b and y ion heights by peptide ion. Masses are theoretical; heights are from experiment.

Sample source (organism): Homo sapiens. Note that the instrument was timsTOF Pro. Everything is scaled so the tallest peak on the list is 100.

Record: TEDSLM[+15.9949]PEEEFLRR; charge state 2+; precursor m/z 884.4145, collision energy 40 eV
* 1075.5531/11.46 = y8
* 1048.4139/10.42 = b9
* 919.3713/10.42 = b8
* 849.4577/63.53 = y6
* 720.4152/35.42 = y5
* 693.2760/20.84 = b6
* 591.3726/31.25 = y4
* 546.2406/76.03 = b5
* 433.1565/100.00 = b4
* 346.1245/45.83 = b3

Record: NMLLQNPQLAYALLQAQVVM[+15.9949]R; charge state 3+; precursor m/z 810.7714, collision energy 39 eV
* 1307.7140/15.87 = y11
* 1286.6561/8.73 = b11
* 1144.6506/53.17 = y10
* 1123.5929/8.73 = b10
* 1073.6135/18.25 = y9
* 1052.5558/24.60 = b9
* 980.0276/39.67 = y17²⁺
* 960.5295/34.91 = y8
* 939.4717/33.33 = b8
* 847.4454/33.33 = y7
* 811.4131/58.74 = b7
* 810.4505/49.19 = y14²⁺
* 719.3869/39.67 = y6
* 714.3604/50.78 = b6
* 654.3607/47.61 = y11²⁺
* 648.3497/64.31 = y5
* 600.3174/78.56 = b5
* 537.3104/33.33 = y9²⁺
* 520.2912/17.46 = y4
* 472.2588/25.39 = b4
* 424.2263/32.54 = y7²⁺
* 421.2228/53.17 = y3
* 360.1971/50.78 = y6²⁺
* 359.1747/100.00 = b3
* 322.1544/47.61 = y2
* 246.0907/62.70 = b2

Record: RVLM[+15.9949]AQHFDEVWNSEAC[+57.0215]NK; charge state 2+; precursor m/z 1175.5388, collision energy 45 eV
* 1342.6572/50.00 = b11
* 1114.5463/23.25 = b9
* 621.2661/62.79 = y5
* 492.2235/100.00 = y4
* 421.1864/61.62 = y3

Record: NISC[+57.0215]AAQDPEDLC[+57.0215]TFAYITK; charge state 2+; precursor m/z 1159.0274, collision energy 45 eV
* 1572.7251/37.70 = y13
* 1474.5938/24.58 = b13
* 1457.6981/8.20 = y12
* 1314.5631/40.99 = b12
* 1231.6028/50.83 = y10
* 1201.4790/17.21 = b11
* 1116.5758/57.37 = y9
* 1086.4520/72.95 = b10
* 1003.4918/61.47 = y8
* 860.3567/100.00 = b8
* 843.4611/29.52 = y7
* 745.3298/45.90 = b7
* 742.4134/34.42 = y6
* 617.2712/98.34 = b6
* 595.3450/50.00 = y5
* 546.2341/70.51 = b5
* 524.3079/78.71 = y4
* 475.1969/31.96 = b4
* 361.2445/85.25 = y3
* 315.1663/23.77 = b3
* 248.1605/57.37 = y2
* 228.1343/18.03 = b2

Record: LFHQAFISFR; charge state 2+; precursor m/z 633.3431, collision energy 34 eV
* 1152.5948/8.45 = y9
* 1005.5265/7.45 = y8
* 944.4988/10.26 = b8
* 868.4676/64.60 = y7
* 744.3828/18.51 = b6
* 740.4090/100.00 = y6
* 669.3719/26.95 = y5
* 597.3143/9.25 = b5
* 526.2772/17.31 = b4
* 522.3035/7.65 = y4
* 409.2194/16.70 = y3
* 398.2187/38.84 = b3
* 322.1874/13.28 = y2